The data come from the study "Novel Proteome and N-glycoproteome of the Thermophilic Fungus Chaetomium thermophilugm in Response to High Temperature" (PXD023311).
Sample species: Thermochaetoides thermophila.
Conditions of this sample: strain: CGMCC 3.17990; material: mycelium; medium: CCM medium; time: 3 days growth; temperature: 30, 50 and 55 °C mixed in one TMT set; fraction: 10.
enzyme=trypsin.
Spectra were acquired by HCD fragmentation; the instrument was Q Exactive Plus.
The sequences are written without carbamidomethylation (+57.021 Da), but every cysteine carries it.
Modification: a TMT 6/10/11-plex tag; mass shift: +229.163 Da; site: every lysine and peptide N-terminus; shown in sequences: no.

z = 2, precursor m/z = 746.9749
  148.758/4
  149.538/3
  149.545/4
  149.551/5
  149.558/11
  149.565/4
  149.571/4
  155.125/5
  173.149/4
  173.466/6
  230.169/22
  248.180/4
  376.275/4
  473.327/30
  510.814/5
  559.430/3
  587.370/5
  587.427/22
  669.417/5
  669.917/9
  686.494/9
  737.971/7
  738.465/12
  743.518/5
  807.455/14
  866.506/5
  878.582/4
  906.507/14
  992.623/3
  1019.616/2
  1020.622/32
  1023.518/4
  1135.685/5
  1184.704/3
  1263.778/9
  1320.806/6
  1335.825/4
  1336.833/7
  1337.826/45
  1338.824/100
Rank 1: KVGYNPK
Certainty: 99%
Error: -2.0 ppm | Explained intensity: 39% | Bonds covered: 6 of 6 | From protein: Elongation factor 1-alpha (CTHT_0012210, G0S136) | Measured neutral mass: 1491.935 Da
Fragment ions: 230.169 (tag ion), 376.275 (y1), 473.327 (y2), 510.814 (b5^2), 559.430 (a1), 587.370 (y3), 587.427 (b1), 686.494 (b2), 737.971 (prec-18^2), 738.465 (prec-17^2), 743.518 (b3), 807.455 (y5), 992.623 (a5), 1020.622 (b5)